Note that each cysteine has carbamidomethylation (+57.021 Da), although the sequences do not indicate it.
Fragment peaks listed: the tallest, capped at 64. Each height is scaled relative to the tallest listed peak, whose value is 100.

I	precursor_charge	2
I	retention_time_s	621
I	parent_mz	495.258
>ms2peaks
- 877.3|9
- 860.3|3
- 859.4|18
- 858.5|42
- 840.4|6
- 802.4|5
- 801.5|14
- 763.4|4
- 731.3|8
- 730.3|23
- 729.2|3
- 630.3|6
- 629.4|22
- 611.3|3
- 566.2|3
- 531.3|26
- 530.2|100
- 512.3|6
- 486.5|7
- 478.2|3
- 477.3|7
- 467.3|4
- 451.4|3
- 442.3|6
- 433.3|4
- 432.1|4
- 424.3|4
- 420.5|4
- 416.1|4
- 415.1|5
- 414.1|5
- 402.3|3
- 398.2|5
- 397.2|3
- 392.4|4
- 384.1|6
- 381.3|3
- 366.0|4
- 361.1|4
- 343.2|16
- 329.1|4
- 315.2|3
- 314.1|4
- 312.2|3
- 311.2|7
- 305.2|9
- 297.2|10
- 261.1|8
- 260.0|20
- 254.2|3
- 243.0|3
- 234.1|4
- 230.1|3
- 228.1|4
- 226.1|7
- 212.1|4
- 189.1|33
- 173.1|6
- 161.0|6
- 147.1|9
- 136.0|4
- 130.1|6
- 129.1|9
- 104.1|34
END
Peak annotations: 147.1 = y1 +K, 234.1 = y2 +S, 305.2 = y3 +A, 433.3 = y4 +Q, 530.2 = y5 +P, 629.4 = y6 +V, 730.3 = y7 +T, 801.5 = y8 +A, 858.5 = y9 +G, 189.1 = b2 +MG, 260.0 = b3 +A, 361.1 = b4 +T, 129.1 = y1-H2O, 512.3 = y5-H2O, 611.3 = y6-H2O, 840.4 = y9-H2O, 343.2 = b4-H2O, 442.3 = b5-H2O, 161.0 = a2, 531.3 = y5 M+1, 630.3 = y6 M+1, 731.3 = y7 M+1, 802.4 = y8 M+1, 859.4 = y9 M+1
What it could be: {"MGATVPQASK": 0.99}
PTMs: none
Molecular formula: C41H72N12O14S
Share of listed intensity explained: 65%
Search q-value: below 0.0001
Protein: Nascent polypeptide-associated complex subunit alpha, muscle-specific form (NACA, E9PAV3)
Precursor neutral mass: 988.501 Da
Stretches of unproven order: none

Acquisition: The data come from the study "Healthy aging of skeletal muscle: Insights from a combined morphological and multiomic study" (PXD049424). Sample from Homo sapiens. Sample conditions: material: skeletal muscle biopsy; clinical group: healthy (no neuromuscular disorder); extract: whole tissue protein lysate, tryptic digest. Digestion enzyme: trypsin. How were the spectra acquired? On Orbitrap Fusion Lumos, using HCD. MS2 resolution: low (0.5 m/z tolerance).